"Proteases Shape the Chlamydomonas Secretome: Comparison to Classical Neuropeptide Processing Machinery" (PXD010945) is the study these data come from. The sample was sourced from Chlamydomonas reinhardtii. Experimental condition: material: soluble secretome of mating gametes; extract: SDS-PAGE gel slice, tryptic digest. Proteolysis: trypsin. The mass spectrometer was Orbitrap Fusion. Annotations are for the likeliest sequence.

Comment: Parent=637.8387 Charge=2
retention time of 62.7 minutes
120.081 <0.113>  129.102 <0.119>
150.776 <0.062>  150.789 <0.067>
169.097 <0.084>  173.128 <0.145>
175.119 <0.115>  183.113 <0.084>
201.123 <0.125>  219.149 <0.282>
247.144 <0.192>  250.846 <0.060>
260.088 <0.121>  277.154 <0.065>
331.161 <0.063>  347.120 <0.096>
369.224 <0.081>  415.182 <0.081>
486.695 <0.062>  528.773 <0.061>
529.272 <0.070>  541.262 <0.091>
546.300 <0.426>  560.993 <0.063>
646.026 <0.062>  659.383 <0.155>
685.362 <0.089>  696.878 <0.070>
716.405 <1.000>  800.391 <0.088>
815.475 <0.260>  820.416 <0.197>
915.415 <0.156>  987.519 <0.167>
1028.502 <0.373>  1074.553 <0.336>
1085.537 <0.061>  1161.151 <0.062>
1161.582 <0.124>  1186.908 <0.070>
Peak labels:
| m/z | ion |
|---|---|
| 173.128 | a2 |
| 175.119 | y1 |
| 183.113 | b2-H2O |
| 201.123 | b2 |
| 260.088 | internal-SGD |
| 347.120 | internal-SSGD |
| 528.773 | y11-H2O++ |
| 529.272 | y5-NH3 |
| 541.262 | b6-H2O |
| 546.300 | y5 |
| 659.383 | y6 |
| 716.405 | y7 |
| 815.475 | y8 |
| 987.519 | y10 |
| 1074.553 | y11 |
| 1161.582 | y12 |
Proposed peptides: {"LSSGDVGLGLNSR": "99%"}
Mods: none; Calculated mass: 1273.6626 Da; Matched intensity: 56%; Backbone bonds with an ion: 8 of 12; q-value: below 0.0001; Protein match: Uncharacterized protein (CHLRE_17g739550v5, A8IR01); Species: Chlamydomonas reinhardtii